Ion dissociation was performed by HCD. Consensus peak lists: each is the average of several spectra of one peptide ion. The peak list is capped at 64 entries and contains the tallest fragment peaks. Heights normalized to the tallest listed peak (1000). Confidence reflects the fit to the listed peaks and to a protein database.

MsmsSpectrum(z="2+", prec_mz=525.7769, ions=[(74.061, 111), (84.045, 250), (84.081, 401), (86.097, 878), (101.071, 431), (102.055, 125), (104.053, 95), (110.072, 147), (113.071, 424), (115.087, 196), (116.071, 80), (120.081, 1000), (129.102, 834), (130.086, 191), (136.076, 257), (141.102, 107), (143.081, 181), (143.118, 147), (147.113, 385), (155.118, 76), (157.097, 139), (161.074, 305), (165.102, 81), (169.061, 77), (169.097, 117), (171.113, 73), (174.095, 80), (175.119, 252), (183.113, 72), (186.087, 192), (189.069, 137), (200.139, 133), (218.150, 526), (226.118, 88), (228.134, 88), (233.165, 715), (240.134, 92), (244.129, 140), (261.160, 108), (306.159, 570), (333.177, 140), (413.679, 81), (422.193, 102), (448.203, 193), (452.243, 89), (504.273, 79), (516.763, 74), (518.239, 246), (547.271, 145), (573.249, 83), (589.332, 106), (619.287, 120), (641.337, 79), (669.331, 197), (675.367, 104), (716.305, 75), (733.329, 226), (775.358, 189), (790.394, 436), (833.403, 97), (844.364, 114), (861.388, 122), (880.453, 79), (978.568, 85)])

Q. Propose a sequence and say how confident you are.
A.
#1 FIDKVN[Deamidated]DAK	confident, 99%

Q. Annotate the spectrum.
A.
m/z 147.113: y1
m/z 218.150: y2
m/z 333.177: y3
m/z 448.203: y4
m/z 547.271: y5
m/z 675.367: y6
m/z 790.394: y7
m/z 452.243: y8 2+
m/z 261.160: b2
m/z 833.403: b7
m/z 129.102: y1-H2O
m/z 130.086: y1-NH3
m/z 200.139: y2-H2O
m/z 244.129: b4-NH3 2+
m/z 233.165: a2
m/z 84.081: Imm-K-NH3
m/z 86.097: Imm-L/I
m/z 120.081: Imm-F